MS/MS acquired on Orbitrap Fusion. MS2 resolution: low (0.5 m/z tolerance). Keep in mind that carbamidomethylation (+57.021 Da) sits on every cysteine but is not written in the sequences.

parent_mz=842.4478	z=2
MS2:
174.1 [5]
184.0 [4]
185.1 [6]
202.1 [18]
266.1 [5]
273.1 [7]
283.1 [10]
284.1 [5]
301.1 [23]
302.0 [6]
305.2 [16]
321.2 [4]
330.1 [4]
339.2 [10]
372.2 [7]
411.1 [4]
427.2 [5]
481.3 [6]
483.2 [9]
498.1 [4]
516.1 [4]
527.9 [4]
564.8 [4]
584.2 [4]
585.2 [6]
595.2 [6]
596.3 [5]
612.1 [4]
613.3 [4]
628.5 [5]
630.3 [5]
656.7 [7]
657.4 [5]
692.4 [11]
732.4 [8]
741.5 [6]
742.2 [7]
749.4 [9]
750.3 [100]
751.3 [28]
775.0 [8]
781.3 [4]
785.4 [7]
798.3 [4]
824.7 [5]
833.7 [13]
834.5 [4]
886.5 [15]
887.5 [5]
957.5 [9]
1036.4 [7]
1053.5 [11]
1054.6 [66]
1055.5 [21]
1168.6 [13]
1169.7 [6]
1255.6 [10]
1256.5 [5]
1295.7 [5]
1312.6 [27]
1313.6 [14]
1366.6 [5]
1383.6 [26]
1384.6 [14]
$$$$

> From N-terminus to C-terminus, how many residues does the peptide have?
18 amino acid residues.

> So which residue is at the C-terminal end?
Arginine [R].

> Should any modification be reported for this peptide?
Yes, the peptide carries a heavy SILAC label on K10 and a heavy SILAC label on R18.

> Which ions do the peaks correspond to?
339.2,y3 +PGR[Label:13C(6)15N(4)]
483.2,y5 +GS
596.3,y6 +L
750.3,y8 +PG
886.5,y9 +K[Label:13C(6)15N(2)]
957.5,y10 +A
1054.6,y11 +P
527.9,y11 2+
1168.6,y12 +N
1255.6,y13 +S
628.5,y13 2+
1312.6,y14 +G
1383.6,y15 +A
692.4,y15 2+
785.4,y17 2+ +SV
202.1,b2 +NS
301.1,b3 +V
372.2,b4 +A
516.1,b6 +GS
630.3,b7 +N
798.3,b9 +PA
321.2,y3-H2O
732.4,y8-H2O
1295.7,y14-NH3
1366.6,y15-NH3
184.0,b2-H2O
283.1,b3-H2O
411.1,b5-H2O
498.1,b6-H2O
612.1,b7-H2O
613.3,b7-NH3
781.3,b9-NH3
174.1,a2
273.1,a3
833.7,parent-H2O 2+
751.3,y8 isotope
887.5,y9 isotope
1055.5,y11 isotope
1169.7,y12 isotope
1256.5,y13 isotope
1313.6,y14 isotope
1384.6,y15 isotope

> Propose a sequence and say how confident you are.
NSVAGSNPAK[Label:13C(6)15N(2)]PGLGSPGR[Label:13C(6)15N(4)] (99%)